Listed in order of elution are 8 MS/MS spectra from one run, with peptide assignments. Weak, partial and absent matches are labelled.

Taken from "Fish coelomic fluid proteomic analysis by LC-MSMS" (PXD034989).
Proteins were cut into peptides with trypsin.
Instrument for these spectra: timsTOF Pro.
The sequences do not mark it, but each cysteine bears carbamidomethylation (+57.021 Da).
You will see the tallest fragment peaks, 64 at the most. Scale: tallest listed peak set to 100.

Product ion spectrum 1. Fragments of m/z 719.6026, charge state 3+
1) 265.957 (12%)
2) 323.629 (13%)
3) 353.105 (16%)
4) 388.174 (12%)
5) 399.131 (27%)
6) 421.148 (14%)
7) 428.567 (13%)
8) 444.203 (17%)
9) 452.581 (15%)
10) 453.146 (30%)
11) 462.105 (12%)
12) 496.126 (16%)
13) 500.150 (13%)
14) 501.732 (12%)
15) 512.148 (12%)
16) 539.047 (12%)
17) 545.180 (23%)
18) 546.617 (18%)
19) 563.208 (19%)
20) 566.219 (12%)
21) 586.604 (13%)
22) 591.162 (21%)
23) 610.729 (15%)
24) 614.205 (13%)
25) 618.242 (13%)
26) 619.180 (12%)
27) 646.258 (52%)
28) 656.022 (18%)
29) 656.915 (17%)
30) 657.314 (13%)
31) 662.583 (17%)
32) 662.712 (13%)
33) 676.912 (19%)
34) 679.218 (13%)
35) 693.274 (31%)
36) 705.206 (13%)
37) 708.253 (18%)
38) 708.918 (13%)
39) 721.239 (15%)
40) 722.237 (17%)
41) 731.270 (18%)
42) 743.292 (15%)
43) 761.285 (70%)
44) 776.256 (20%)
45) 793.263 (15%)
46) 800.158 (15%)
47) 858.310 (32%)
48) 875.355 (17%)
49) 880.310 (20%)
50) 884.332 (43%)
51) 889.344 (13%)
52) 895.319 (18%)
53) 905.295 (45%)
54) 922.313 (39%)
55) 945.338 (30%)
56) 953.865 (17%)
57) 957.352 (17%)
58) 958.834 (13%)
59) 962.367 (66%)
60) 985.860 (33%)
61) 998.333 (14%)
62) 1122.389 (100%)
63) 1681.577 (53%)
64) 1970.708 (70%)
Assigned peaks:
ion	m/z
y3	444.203
y5	646.258
y5++	323.629
y6	761.285
y8	962.367
y9	1122.389
y10++	618.242
y16++	957.352
y17	1970.708
y17++	985.860
b6	722.237
b7	793.263
b8	922.313
y7-NH3	858.310
y8-NH3	945.338
b5-NH3	545.180
b6-NH3	705.206
b7-NH3	776.256
b8-NH3	905.295
Leading candidate: WGM(+15.99)GNCAELCSNDSDCHK
Probability: 0.99
Modifications: oxidation on M3
Elemental formula: C83H125N27O33S4
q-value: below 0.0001
Neutral mass: 2155.786 Da

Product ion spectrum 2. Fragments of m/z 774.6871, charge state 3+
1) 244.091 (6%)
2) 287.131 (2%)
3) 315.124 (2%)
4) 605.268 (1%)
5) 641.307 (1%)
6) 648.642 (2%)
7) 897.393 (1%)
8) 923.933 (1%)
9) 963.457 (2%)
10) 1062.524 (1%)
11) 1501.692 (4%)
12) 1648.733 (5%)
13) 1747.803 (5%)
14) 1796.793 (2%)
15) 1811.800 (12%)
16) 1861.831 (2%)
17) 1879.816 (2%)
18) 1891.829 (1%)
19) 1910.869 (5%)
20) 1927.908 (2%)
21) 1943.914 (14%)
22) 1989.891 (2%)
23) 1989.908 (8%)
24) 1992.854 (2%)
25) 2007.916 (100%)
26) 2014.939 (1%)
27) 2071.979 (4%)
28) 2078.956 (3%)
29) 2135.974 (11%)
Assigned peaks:
ion	m/z
y5	641.307
y8	1062.524
y11	1501.692
y12	1648.733
y13	1811.800
y14	1910.869
y15	2007.916
y16	2078.956
y17	2135.974
b3	244.091
y13-CH4SO	1747.803
y13-H2O++	897.393
y15-CH4SO	1943.914
y15-H2O	1989.908
y17-CH4SO	2071.979
Leading candidate: DAGAPVYM(+15.99)YEFQHRPEMHK
Probability: 0.99
Modifications: oxidation on M8
Elemental formula: C103H148N28O30S2
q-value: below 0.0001
Neutral mass: 2321.039 Da

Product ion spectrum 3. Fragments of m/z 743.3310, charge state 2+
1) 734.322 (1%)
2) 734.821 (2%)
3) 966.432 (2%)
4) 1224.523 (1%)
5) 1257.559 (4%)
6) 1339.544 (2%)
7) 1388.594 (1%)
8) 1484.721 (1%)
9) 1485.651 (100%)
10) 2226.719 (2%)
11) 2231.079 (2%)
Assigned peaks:
ion	m/z
y10	1257.559
b10	1224.523
b11	1339.544
parent-H2O++	734.322
parent-NH3++	734.821
parent	1485.651
Leading candidate: MPMDRYAVMEDK
Probability: 0.90
Modifications: none
Elemental formula: C62H100N16O20S3
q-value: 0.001
Neutral mass: 1484.647 Da

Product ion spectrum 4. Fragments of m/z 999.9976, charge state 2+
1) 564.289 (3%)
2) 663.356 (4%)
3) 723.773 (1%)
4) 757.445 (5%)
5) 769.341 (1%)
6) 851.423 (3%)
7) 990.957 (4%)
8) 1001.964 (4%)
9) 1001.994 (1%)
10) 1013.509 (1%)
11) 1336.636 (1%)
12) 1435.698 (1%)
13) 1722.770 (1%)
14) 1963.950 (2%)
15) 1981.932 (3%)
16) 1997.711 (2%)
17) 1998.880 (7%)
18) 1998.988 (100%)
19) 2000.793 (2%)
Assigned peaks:
ion	m/z
y7	757.445
y11	1336.636
y12	1435.698
b5	564.289
b6	663.356
b13-H2O++	769.341
b15-NH3	1722.770
parent	1998.988
Leading candidate: GQIHQVWYDDPESIALK
Probability: 0.60
Neutral mass: 1997.981 Da

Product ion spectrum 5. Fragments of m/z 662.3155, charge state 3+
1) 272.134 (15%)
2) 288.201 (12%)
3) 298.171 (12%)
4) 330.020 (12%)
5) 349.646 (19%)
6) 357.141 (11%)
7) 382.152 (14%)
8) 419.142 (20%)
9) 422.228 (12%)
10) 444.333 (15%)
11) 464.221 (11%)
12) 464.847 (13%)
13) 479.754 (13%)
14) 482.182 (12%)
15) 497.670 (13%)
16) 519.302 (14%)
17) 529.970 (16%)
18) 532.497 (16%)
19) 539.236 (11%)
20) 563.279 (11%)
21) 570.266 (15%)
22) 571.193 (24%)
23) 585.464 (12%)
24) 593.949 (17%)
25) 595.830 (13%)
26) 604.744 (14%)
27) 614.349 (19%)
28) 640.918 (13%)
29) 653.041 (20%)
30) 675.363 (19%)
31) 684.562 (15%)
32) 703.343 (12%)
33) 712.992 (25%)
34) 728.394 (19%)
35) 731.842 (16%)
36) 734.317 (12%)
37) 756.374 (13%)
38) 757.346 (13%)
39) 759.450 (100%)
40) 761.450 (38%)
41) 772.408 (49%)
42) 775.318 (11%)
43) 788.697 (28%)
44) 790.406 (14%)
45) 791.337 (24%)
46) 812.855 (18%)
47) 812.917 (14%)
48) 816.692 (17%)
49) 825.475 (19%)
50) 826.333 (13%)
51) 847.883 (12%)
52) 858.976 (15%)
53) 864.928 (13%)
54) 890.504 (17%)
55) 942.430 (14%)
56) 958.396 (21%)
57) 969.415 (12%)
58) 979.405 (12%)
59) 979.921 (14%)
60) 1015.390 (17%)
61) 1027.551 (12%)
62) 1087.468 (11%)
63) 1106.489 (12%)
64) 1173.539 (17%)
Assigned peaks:
ion	m/z
y2	288.201
y6	759.450
y7	890.504
y8	1027.551
b8	958.396
b9-H2O++	539.236
b10-H2O++	604.744
Leading candidate: CPEEPTIMHMPLFNLR
Probability: 0.90
Modifications: only the fixed ones
Elemental formula: C87H137N23O24S3
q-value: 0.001
Neutral mass: 1983.925 Da

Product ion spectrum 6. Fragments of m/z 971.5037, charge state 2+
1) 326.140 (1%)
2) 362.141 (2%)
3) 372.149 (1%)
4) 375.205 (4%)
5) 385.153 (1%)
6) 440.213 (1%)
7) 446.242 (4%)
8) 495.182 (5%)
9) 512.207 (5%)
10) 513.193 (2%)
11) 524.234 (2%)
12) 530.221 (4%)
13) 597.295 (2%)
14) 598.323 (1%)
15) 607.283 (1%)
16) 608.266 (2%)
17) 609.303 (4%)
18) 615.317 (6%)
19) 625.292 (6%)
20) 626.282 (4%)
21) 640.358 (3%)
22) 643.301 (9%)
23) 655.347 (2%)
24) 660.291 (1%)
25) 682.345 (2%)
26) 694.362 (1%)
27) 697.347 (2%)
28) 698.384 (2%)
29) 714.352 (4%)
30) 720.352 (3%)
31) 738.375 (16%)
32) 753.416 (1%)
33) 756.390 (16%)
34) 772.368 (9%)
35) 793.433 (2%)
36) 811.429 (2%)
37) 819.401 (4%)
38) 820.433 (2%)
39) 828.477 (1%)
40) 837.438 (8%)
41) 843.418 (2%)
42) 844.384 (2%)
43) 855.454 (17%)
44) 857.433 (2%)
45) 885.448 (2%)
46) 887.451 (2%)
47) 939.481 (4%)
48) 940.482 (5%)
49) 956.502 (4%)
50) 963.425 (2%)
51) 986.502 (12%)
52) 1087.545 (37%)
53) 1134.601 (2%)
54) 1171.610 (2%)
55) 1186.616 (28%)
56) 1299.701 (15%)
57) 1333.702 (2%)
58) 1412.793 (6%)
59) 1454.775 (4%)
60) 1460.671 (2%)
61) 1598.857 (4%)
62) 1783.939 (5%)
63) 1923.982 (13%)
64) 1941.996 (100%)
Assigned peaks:
ion	m/z
y3	375.205
y4	446.242
y5	609.303
y6	772.368
y7	885.448
y8	986.502
y9	1087.545
y10	1186.616
y11	1299.701
y12	1412.793
y14	1598.857
y16	1783.939
b6	530.221
b7	643.301
b8	756.390
b9	855.454
b10	956.502
b13	1333.702
y12-NH3++	698.384
b4-H2O	326.140
b6-H2O	512.207
b6-NH3	513.193
b7-H2O	625.292
b7-NH3	626.282
b8-H2O	738.375
b9-H2O	837.438
b10-NH3	939.481
parent	1941.996
GQGE internal	372.149
b10-NH3 isotope	940.482
Leading candidate: GTGQGELLVTTLYYAMPK
Probability: 0.99
Modifications: none
Elemental formula: C88H140N20O27S
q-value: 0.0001
Neutral mass: 1940.993 Da

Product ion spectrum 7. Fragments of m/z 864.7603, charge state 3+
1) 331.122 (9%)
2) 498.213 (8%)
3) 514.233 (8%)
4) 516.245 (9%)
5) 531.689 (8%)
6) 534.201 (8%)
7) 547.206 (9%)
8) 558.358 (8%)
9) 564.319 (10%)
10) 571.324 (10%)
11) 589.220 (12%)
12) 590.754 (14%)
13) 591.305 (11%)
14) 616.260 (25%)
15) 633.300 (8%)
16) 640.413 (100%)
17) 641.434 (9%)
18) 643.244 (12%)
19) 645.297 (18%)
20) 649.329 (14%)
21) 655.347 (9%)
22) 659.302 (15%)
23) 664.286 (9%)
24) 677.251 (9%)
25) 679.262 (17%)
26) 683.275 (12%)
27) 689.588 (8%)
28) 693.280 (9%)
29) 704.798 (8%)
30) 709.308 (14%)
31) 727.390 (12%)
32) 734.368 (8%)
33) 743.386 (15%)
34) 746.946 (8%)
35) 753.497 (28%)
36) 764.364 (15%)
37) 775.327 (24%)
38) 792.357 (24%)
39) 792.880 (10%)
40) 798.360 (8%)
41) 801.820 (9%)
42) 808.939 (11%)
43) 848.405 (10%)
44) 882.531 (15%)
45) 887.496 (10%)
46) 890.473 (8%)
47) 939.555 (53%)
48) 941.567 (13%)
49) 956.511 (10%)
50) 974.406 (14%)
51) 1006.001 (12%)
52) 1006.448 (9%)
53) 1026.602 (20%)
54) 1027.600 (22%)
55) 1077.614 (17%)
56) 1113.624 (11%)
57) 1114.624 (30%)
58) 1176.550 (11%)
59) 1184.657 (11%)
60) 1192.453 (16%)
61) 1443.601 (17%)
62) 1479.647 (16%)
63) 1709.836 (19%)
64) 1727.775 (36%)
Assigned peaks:
ion	m/z
y6	640.413
y7	753.497
y8	882.531
y9	939.555
y10	1026.602
y11	1113.624
y12	1184.657
b6	679.262
b7	792.357
b14	1479.647
y20-H2O++	1006.001
b5-NH3	547.206
b7-NH3	775.327
b9-H2O	974.406
SQD internal	331.122
y10 isotope	1027.600
Leading candidate: NSFSQDIAEMGLDASSGELPVVGIR
Probability: 0.90
Modifications: none
Elemental formula: C110H178N30O40S
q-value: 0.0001
Neutral mass: 2591.259 Da

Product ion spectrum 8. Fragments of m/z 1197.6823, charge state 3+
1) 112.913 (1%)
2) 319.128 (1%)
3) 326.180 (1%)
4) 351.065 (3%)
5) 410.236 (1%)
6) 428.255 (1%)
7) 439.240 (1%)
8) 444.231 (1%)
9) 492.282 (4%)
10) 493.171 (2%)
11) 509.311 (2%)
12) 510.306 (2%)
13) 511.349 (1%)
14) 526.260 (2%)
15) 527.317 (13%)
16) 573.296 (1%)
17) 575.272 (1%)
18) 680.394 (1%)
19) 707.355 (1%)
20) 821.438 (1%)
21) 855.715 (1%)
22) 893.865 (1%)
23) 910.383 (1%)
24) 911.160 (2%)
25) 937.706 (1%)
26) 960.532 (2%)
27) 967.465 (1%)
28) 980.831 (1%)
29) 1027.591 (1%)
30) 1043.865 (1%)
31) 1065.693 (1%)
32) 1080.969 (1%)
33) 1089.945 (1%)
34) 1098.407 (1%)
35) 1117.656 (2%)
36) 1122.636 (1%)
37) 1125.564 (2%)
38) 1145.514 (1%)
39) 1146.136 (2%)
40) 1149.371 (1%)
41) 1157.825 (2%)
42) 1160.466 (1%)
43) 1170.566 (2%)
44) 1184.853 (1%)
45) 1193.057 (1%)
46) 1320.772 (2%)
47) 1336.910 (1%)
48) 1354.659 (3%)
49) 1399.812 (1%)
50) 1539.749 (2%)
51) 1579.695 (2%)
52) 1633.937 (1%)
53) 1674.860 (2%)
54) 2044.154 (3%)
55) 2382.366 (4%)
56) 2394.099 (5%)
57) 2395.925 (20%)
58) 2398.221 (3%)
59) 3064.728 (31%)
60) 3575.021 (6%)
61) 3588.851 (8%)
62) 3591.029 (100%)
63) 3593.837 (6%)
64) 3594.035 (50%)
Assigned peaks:
ion	m/z
y6	680.394
y9	1027.591
y29	3064.728
b4	428.255
b5	527.317
b4-H2O	410.236
b5-H2O	509.311
parent	3591.029
Leading candidate: QVVTVPGNSAVPVYFTVVPLVIGNIPIHVVAYTK
Probability: 0.60
Neutral mass: 3590.025 Da